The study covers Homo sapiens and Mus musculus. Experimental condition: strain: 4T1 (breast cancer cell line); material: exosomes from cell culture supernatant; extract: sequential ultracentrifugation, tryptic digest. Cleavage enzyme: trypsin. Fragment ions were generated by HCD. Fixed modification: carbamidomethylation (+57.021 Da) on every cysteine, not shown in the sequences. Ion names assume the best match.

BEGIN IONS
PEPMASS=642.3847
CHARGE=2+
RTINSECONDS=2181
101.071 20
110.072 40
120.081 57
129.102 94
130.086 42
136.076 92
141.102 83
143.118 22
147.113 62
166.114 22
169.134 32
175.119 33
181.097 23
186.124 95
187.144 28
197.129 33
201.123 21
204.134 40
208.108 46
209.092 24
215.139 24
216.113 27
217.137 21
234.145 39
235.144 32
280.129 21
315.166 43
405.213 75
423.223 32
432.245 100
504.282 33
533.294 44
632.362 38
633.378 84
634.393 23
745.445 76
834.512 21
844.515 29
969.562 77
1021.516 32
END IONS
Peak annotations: {"y_1 +K": 147.11, "y_2 +S": 234.15, "y_4 +PT": 432.25, "y_5 +T": 533.29, "y_6 +V": 632.36, "y_7 +I": 745.45, "y_8 +V": 844.52, "y_1-H2O": 129.10, "y_1-NH3": 130.09, "b_2-H2O": 208.11, "b_2-NH3": 209.09, "b_4-NH3": 423.22, "b_6-H2O": 634.39, "b_8-H2O": 834.51, "a_1": 101.07, "parent-H2O++": 633.38}
Best match: QPLTVIVTPTSK, 99%
Mods: none | Calculated monoisotopic mass: 1282.7497 Da | Share of listed intensity explained: 43% | Bonds covered: 7 of 11 | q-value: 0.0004 | From protein: E3 ubiquitin-protein ligase Itchy (Itch, Q8C863) | Location: 67-78 | Residues the ladder does not order: Q1-T4, P9-T10